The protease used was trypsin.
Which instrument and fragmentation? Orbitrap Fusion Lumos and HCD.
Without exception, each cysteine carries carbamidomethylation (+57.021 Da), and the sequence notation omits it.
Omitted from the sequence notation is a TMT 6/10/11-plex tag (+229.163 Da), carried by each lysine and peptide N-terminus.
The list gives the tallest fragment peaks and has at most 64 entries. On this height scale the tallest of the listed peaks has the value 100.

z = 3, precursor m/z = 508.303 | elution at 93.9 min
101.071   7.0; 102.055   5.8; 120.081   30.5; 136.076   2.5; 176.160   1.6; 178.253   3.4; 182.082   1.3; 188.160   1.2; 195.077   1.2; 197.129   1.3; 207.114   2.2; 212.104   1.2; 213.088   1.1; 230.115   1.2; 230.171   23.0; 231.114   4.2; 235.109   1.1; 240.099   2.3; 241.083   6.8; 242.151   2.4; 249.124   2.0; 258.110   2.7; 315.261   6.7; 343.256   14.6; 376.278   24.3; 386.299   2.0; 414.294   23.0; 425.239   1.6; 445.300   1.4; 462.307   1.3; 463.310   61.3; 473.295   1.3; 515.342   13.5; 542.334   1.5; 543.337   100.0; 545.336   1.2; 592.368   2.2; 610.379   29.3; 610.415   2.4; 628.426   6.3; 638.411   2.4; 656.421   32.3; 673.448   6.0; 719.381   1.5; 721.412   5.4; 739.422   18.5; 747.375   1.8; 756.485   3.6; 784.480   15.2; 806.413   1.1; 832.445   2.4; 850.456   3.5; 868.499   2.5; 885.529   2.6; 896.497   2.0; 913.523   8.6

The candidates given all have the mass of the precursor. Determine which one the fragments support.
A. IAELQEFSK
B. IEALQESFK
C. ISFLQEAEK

A, namely IAELQEFSK. The matched b and y ions number 10 for A, 8 for B and 2 for C.

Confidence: 99%
Matched peaks:
- Imm-Q, 101.07
- Imm-E, 102.06
- Imm-F, 120.08
- internal FS-CO, 207.11
- internal QE-CO, 230.12
- tag ion, 230.17
- internal FS, 235.11
- internal QE-H2O, 240.10
- internal LQ, 242.15
- internal QE, 258.11
- a1, 315.26
- b1, 343.26
- y1, 376.28
- a2, 386.30
- b2, 414.29
- y5-H2O 2+, 425.24
- y2-H2O, 445.30
- y2, 463.31
- a3, 515.34
- b3, 543.34
- y3-H2O, 592.37
- y3, 610.38
- a4, 628.43
- b4-H2O, 638.41
- b4, 656.42
- y4-H2O, 721.41
- y4, 739.42
- a5, 756.49
- b5, 784.48
- y5-NH3, 850.46
- a6, 885.53
- b6-NH3, 896.50
- b6, 913.52